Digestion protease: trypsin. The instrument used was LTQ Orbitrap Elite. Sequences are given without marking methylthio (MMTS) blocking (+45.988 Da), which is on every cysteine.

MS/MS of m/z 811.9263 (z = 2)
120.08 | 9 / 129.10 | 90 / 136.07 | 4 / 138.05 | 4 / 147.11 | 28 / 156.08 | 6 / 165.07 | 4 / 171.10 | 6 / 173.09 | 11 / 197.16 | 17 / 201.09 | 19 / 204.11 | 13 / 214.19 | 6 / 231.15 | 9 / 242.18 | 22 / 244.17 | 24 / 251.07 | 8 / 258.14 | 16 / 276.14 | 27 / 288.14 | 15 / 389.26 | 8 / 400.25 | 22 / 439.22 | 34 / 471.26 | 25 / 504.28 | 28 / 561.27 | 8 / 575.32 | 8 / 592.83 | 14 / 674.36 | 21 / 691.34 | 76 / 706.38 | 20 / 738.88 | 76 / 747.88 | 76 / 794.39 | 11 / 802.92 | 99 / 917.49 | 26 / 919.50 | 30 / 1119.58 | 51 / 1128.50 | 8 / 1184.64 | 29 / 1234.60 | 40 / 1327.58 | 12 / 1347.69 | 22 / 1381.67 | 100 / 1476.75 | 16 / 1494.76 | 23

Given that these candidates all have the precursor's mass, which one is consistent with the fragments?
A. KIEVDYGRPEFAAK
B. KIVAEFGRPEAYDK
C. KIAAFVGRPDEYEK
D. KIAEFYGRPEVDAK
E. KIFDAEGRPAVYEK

Answer: E

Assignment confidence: 90%
Annotated peaks:
ion	m/z
F immonium	120.08
Y immonium	136.07
int AE-CO	173.09
int AE	201.09
a2	214.19
b3	389.26
y3	439.22
b4	504.28
b5	575.32
b11++	592.83
b12++	674.36
y12++	691.34
y6	706.38
b13++	738.88
y13++	747.88
precursor-H2O++	802.92
b8	917.49
y8	919.50
y10	1119.58
b11	1184.64
y11	1234.60
b12	1347.69
y12	1381.67
b13	1476.75
y13	1494.76